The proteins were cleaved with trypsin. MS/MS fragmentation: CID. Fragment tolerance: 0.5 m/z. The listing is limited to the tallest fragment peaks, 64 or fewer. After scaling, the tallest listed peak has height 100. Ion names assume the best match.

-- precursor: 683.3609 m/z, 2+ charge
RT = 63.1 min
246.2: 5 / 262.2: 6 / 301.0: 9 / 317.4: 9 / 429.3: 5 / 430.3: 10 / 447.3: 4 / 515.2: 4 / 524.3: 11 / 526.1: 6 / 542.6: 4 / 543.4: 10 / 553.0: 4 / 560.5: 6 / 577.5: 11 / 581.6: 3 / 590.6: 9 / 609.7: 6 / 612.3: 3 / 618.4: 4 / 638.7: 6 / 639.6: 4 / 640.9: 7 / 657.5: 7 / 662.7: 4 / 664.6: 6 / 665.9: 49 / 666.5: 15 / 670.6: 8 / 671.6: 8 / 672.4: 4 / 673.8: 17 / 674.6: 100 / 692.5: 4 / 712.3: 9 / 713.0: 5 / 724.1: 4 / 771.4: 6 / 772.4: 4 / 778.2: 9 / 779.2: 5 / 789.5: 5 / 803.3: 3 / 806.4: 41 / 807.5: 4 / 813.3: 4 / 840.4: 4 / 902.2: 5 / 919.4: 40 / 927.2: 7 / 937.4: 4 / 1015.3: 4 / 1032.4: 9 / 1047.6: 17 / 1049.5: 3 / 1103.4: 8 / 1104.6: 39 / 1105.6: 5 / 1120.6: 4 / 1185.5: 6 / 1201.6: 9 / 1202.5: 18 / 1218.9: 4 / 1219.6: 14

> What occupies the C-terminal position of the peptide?
K (lysine).

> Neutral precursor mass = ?
From (m/z − 1.00728) × 2 we get 1364.707 Da.

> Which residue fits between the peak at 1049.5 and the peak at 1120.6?
The residue matching the gap of 71.1 is alanine (A), residue mass 71.0.

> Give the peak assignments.
246.2 y(2); 262.2 b(2); 301.0 b(3)-H2O; 317.4 y(3); 429.3 b(4)-H2O; 430.3 y(4); 447.3 b(4); 524.3 y(9)²⁺; 543.4 b(5)-NH3; 577.5 y(5); 674.6 prec-H2O²⁺; 692.5 y(6); 771.4 b(7)-H2O; 806.4 y(7); 807.5 y(7) isotope; 919.4 y(8); 1032.4 b(9)-NH3; 1047.6 y(9); 1049.5 b(9); 1103.4 b(10)-NH3; 1104.6 y(10); 1105.6 y(10) isotope; 1120.6 b(10); 1201.6 b(11)-H2O or y(11)-NH3; 1219.6 b(11)

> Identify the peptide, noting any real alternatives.
FNGQLNDFLAVK
Confidence: secure, 99%

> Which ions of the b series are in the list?
b2, b4, b9, b10 and b11.

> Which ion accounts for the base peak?
The peak at m/z 674.6 is assigned to prec-H2O²⁺, which represents the whole peptide after loss of water.

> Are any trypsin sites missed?
Zero missed sites.

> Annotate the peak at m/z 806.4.
Ion y(7) is the peak at m/z 806.4: the last 7 residues (NDFLAVK), charge 1+.